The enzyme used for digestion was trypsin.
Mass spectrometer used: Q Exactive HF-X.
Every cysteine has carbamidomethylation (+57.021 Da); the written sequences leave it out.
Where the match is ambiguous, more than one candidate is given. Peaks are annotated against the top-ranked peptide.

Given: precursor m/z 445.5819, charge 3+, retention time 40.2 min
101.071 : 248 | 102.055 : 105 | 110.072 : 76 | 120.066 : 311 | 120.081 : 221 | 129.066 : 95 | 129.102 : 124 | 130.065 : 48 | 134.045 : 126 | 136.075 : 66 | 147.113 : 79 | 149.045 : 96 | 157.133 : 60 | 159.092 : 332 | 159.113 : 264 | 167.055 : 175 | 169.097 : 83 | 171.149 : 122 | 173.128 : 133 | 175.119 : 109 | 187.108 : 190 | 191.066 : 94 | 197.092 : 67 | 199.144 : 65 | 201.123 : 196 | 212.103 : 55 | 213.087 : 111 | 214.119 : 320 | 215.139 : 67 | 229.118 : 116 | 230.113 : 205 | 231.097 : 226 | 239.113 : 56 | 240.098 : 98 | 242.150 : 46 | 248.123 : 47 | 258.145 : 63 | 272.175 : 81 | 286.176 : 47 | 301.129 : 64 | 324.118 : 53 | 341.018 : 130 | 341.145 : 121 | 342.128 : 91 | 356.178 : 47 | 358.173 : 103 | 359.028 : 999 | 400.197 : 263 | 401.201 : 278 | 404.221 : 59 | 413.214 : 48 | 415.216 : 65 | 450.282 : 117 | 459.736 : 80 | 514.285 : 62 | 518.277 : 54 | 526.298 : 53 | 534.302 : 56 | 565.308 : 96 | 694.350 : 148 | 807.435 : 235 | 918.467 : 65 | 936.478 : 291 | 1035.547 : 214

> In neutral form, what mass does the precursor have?
Neutral mass: 1333.724 Da; formula: (m/z − 1.00728) × 3.

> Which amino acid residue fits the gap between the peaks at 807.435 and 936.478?
The difference is 129.043, which corresponds to glutamate (E), residue mass 129.043.

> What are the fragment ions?
y1 +R at 175.119, y3 +FK at 450.282, y4 +D at 565.308, y5 +E at 694.350, y6 +L at 807.435, y6++ at 404.221, y7 +E at 936.478, y8 +V at 1035.547, y8++ at 518.277, b2 +IS at 201.123, y7-H2O at 918.467, y7-H2O++ at 459.736, a2 at 173.128, int SVV at 286.176, int SVVE at 415.216, E immonium at 102.055, F immonium at 120.081

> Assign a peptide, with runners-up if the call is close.
ISVVELEDFKR (confidence 0.99)

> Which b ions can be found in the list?
b2.